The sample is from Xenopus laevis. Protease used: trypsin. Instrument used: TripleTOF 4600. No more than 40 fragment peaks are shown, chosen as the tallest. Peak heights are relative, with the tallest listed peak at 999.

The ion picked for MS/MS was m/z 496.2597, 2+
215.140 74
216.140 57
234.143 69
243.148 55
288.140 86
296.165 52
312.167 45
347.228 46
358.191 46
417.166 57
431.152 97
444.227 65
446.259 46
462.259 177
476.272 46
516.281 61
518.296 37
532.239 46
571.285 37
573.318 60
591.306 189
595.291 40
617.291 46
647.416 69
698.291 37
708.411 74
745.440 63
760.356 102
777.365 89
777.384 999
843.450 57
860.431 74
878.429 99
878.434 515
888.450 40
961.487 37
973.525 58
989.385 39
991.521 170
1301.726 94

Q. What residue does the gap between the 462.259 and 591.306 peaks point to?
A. The gap equals 129.047 and corresponds to glutamate (E), which has a residue mass of 129.043.

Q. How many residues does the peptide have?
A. 8 residues in total.

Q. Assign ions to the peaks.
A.
234.143  y2
347.228  y3
462.259  y4
591.306  y5
777.384  y6
878.429  y7
215.140  b2
760.356  y6-NH3
860.431  y7-H2O

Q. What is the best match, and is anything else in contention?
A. ITWEDISK (0.99)

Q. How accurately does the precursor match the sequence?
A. The computed m/z is 496.2584; the error is therefore +2.7 ppm.

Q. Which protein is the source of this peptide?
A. Epimerase family protein SDR39U1 (XELAEV_18010298mg, A0A974DTY2), residues 39 to 46.

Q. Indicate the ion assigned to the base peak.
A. The signal at m/z 777.384 corresponds to y6, namely the last 6 residues (WEDISK), charge 1+.

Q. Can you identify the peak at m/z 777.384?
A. It is y6 at m/z 777.384: the last 6 residues (WEDISK), charge 1+.